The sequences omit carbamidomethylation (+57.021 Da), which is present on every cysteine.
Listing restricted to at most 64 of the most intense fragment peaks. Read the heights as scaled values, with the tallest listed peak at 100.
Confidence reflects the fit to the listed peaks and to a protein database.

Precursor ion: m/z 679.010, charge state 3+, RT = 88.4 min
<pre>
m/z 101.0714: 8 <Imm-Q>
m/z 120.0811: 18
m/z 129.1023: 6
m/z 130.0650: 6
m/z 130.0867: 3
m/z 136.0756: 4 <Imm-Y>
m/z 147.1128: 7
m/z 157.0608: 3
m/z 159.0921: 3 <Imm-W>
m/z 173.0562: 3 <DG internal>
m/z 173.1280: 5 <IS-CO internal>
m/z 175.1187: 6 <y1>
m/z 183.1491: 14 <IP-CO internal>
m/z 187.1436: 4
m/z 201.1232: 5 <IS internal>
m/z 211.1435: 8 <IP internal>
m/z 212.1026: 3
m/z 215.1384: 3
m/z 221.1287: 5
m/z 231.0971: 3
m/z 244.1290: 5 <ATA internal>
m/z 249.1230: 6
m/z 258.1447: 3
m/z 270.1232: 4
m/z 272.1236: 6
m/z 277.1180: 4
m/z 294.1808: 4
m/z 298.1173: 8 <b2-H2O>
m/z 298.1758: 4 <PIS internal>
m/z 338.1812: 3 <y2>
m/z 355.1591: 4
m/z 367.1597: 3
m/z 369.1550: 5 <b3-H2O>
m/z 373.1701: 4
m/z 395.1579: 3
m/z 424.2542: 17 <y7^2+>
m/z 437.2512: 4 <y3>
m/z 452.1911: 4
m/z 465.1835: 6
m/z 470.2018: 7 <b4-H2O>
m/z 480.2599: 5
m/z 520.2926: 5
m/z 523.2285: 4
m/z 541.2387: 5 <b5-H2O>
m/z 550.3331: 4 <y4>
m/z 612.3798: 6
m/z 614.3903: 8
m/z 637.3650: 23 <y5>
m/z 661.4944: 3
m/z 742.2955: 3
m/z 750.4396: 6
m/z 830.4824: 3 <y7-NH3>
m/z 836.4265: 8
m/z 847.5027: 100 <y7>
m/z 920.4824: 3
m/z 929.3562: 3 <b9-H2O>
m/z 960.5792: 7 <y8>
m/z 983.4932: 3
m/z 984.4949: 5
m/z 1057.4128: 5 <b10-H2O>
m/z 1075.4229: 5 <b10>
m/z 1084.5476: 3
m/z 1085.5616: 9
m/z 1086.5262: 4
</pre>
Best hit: EWATADDGTQIPISLVYR (0.90)
Modified residues: none
Molecular formula: C91H139N23O30
Share of listed intensity explained: 59%
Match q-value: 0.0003
Measured neutral mass: 2034.008 Da

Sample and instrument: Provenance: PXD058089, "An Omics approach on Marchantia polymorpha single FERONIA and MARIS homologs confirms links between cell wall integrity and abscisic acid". The sample under study is from Marchantia polymorpha. Experimental condition: run type: fraction series; material: thallus with rhizoids; pooled conditions: Tak-1, Tak-2, Mpfer-1, Mpmri-1; extract: strong cation exchange fractionation; fraction: SCX fraction 5. The peptides result from digestion with trypsin. Precursors were fragmented using HCD; instrument: Q Exactive Plus.